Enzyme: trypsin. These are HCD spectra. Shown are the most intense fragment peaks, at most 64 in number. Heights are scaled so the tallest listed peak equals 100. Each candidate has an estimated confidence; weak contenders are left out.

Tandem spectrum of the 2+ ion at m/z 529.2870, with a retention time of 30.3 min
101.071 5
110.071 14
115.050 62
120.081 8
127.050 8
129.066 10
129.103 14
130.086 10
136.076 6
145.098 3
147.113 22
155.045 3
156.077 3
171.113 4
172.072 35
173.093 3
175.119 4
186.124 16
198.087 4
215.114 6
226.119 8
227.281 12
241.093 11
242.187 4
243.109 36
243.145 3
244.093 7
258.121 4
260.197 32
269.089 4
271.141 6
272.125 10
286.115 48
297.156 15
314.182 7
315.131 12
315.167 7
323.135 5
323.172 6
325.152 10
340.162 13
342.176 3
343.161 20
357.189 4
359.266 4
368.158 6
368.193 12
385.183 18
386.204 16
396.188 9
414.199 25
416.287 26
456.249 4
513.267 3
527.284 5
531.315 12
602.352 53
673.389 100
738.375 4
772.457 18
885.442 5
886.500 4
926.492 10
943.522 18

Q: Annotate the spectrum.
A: 147.113 y1 +K, 260.197 y2 +I, 359.266 y3 +V, 416.287 y4 +G, 531.315 y5 +D, 602.352 y6 +A, 673.389 y7 +A, 772.457 y8 +V, 886.500 y9 +N, 943.522 y10 +G, 115.050 b1 +(carb)-A, 172.072 b2 +G, 286.115 b3 +N, 385.183 b4 +V, 129.103 y1-H2O, 130.086 y1-NH3, 242.187 y2-H2O, 926.492 y10-NH3, 269.089 b3-NH3, 368.158 b4-NH3, 258.121 a3, 357.189 a4, 171.113 internal VA, 244.093 internal ADG, 271.141 internal GNV, 272.125 internal DGV, 315.131 internal AADG, 342.176 internal GNVA, 343.161 internal ADGV

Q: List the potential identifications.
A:
1) (carb)-AGNVAADGVIK	85%

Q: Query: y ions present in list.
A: y1, y2, y3, y4, y5, y6, y7, y8, y9 and y10.